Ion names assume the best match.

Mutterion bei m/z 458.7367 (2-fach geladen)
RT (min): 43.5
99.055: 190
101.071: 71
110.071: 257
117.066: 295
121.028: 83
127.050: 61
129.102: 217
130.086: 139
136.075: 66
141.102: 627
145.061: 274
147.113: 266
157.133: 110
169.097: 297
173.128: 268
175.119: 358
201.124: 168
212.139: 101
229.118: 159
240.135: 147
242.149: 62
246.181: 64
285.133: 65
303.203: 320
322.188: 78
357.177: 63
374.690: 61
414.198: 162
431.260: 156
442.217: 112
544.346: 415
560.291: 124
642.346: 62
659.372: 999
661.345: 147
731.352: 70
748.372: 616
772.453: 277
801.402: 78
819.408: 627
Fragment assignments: y1 = 175.12, y2 = 322.19, y4 = 560.29, y5 = 661.35, y6 = 748.37, y6++ = 374.69, y7 = 819.41, b2 = 169.10, b4 = 357.18, y3-NH3 = 442.22, y6-NH3 = 731.35, y7-H2O = 801.40, a2 = 141.10, int. HF = 285.13, imm. H = 110.07
Sequences that fit:
1) PASTTHFR | almost certain, 99%
Calculated mass: 915.4563 Da
Explained intensity: 41%
Cleavages seen: 6 of 7
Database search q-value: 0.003
Protein's organism: Cupriavidus metallidurans
Measured neutral mass: 915.459 Da
Specificity: one end was not made by the enzyme

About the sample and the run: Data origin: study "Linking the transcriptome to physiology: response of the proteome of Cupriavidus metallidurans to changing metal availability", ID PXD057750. organism=Cupriavidus metallidurans CH34. Sample details: medium: Tris-buffered mineral salt medium with sodium gluconate. Peptides were generated by digestion with trypsin. Measured on Orbitrap Exploris 480 (HCD).